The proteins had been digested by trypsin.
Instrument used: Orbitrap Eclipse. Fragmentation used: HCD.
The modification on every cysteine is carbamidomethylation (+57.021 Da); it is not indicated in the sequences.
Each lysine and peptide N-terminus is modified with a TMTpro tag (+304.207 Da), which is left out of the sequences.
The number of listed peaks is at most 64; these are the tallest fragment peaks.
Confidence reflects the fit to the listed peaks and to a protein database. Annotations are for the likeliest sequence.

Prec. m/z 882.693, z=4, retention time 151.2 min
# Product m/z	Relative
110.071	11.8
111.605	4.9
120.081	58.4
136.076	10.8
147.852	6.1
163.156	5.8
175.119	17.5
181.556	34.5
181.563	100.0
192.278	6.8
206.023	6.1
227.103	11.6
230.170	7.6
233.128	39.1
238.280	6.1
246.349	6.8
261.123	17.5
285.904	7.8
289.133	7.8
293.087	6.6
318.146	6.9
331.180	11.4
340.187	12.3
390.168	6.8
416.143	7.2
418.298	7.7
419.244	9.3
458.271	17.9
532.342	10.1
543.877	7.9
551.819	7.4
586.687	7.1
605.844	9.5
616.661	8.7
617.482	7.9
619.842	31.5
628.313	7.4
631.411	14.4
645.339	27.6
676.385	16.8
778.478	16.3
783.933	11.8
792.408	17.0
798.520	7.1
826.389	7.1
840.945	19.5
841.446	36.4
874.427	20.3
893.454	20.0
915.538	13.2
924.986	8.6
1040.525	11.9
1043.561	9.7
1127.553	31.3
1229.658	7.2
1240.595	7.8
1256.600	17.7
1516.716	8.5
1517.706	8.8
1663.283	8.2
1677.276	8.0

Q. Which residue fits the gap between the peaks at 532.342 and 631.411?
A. Gap of 99.069 observed, consistent with residue mass 99.068 for valine (V).

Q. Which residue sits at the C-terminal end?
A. Arginine, i.e. R.

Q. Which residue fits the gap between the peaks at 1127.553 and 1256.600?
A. Spacing 129.047 -> glutamate (E), residue mass 129.043.

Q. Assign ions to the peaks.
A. y1 +R 175.119 | y3 +LM 419.244 | y5 +PE 645.339 | y6 +F 792.408 | y7 +T 893.454 | y8 +F 1040.525 | y9 +S 1127.553 | y10 +E 1256.600 | y12 +PY 1516.716 | b1 +L 418.298 | b2 +N 532.342 | b3 +V 631.411 | b4 +F 778.478 | b5 +H 915.538 | b5^2 458.271 | b7^2 +WH 619.842 | b8^2 +L 676.385 | b11^2 +VDD 840.945 | y2-NH3 289.133 | y5-NH3 628.313 | internal PE 227.103 | internal PY-CO 233.128 | internal PY 261.123 | internal PEL 340.187 | internal PYE 390.168 | immonium H 110.071 | immonium F 120.081 | immonium Y 136.076 | b11^2 M+1 841.446

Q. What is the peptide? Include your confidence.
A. LNVFHWHLVDDPSFPYESFTFPELMR
Probability correct: 99%

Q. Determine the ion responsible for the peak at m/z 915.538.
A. What appears at m/z 915.538 is b5, namely the first 5 residues (LNVFH), charge 1+.

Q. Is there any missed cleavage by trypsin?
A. No, none.